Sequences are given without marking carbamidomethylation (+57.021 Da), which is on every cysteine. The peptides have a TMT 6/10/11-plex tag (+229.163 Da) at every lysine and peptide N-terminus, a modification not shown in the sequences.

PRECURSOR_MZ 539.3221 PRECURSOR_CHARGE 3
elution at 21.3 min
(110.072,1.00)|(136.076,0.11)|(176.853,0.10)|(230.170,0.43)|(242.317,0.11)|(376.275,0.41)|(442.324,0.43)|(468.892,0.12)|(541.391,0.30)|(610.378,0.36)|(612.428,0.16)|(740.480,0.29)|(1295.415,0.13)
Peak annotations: y(1) +K (376.275), y(3) +AY (610.378), b(2) +VL (442.324), b(3) +V (541.391), b(4) +A (612.428), b(5) +Q (740.480), imm(H) (110.072), imm(Y) (136.076), tag ion (230.170)
Candidates:
1. VLVAQHEAYK (prob. 0.99)
PTMs: only the fixed ones
Chemical formula: C69[13C]8H124N16[15N]2O19
Monoisotopic mass: 1614.9499 Da
Precursor mass error: -3.4 ppm
Explained intensity: 88%
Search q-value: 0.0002
Protein's organism: Danio rerio
Neutral mass: 1614.944 Da

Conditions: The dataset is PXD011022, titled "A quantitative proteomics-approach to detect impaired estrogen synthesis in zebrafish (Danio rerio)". Derived from Danio rerio. Sample conditions: material: testis; time: 21 days exposure. The protein sample was treated with trypsin for digestion. The spectra were recorded on Q Exactive.